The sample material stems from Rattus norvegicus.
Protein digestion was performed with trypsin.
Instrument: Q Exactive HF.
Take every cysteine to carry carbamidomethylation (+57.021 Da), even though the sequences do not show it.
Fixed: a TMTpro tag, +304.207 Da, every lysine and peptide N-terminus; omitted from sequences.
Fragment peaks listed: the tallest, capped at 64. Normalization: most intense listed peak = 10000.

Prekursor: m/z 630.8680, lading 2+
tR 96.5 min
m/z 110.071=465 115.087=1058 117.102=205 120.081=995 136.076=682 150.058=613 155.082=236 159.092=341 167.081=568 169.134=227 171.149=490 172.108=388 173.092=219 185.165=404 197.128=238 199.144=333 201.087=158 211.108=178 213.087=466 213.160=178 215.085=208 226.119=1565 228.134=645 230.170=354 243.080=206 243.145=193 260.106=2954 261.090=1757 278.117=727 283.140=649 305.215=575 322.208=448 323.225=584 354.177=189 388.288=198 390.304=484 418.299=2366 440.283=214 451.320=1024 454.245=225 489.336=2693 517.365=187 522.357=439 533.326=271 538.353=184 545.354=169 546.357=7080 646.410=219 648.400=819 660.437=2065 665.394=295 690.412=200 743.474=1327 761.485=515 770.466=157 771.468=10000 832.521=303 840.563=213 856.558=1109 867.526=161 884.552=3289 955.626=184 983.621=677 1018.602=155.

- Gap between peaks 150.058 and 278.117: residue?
  The gap comes to 128.059. The residue that fits is glutamine (Q), residue mass 128.059.

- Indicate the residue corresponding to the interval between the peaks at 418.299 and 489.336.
  The distance between the peaks is 71.037, which fits the residue mass of alanine (A), 71.037.

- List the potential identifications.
  LAGPQLVQM (confidence 99%)

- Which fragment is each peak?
  150.058 y1; 278.117 y2; 418.299 b1; 489.336 b2; 546.357 b3; 771.468 b5; 884.552 b6; 983.621 b7; 260.106 y2-H2O; 261.090 y2-NH3; 867.526 b6-NH3; 390.304 a1; 743.474 a5; 856.558 a6; 955.626 a7; 155.082 internal GP; 185.165 internal LV-CO; 213.160 internal LV; 226.119 internal PQ; 228.134 internal VQ; 283.140 internal GPQ; 354.177 internal AGPQ; 305.215 tag ion